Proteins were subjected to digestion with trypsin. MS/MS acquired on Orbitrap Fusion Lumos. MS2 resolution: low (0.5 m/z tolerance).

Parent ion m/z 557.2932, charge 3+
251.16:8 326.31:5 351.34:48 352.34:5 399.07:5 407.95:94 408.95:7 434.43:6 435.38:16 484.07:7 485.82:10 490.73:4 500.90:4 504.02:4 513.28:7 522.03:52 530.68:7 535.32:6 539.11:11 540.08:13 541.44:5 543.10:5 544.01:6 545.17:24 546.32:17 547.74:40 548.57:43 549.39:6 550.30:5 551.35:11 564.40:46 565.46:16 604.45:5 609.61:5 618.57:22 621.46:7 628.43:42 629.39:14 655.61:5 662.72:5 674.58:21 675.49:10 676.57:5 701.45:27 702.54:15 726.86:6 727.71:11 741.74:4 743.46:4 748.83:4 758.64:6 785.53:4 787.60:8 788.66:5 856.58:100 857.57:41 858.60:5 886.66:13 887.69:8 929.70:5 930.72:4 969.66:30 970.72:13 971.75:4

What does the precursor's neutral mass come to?
The expression (m/z − 1.00728) × 3 evaluates to 1668.858 Da.

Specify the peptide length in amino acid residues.
Residues: 13.

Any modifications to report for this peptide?
Negative.

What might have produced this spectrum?
LRENDLDIHELFR
Probability: 0.99

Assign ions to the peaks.
y5^2+	351.34
y6^2+	407.95
y3	435.38
y8^2+	522.03
precursor-H2O^3+	551.35
y4	564.40
y4 13C	565.46
b10^2+	618.57
b5	628.43
b5 13C	629.39
y5	701.45
y5 13C	702.54
b7	856.58
b7 13C	857.57
y7	929.70
y7 13C	930.72
b8	969.66
b8 13C	970.72

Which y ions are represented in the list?
y3, y4, y5, y6, y7 and y8.

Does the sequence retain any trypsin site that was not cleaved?
1 missed, following R2.